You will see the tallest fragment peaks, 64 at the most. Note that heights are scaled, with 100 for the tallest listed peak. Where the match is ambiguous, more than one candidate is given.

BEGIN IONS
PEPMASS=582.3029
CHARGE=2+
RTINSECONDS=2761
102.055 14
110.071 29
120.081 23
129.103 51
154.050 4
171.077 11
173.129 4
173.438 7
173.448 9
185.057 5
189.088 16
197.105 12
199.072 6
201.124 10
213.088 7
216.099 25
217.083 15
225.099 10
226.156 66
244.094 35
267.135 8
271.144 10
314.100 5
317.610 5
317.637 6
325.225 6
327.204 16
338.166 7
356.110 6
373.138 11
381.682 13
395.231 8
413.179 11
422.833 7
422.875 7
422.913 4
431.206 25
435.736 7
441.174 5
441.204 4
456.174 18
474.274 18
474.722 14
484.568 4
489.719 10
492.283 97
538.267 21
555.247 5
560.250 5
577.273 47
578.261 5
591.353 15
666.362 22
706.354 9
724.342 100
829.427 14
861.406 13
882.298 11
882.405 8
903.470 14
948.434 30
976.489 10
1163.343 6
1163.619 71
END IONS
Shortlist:
1. NEETVVPKTF 99%
Theoretical neutral mass: 1162.5870 Da
Share of listed intensity explained: 28%
Cleavages seen: 6 of 9
Protein match: Zinc finger protein 7 (ZNF7, P17097)
Taxon: Homo sapiens
Stretches of unproven order: N1-E2, T4-V5, T9-F10
Ion assignments: {"102.06": "immonium E", "120.08": "immonium F", "216.10": "a2", "244.09": "b2", "267.14": "y2", "325.23": "int(VPK)", "327.20": "int(PKT)", "356.11": "b3-NH3", "373.14": "b3", "395.23": "y3", "456.17": "b4-H2O", "474.27": "y4-H2O", "492.28": "y4", "555.25": "b5-H2O", "591.35": "y5"}

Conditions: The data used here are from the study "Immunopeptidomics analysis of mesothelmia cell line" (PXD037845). The sample material stems from Homo sapiens. The peptides went into the measurement without being digested by a protease. The experiment used Orbitrap Fusion as its mass spectrometer.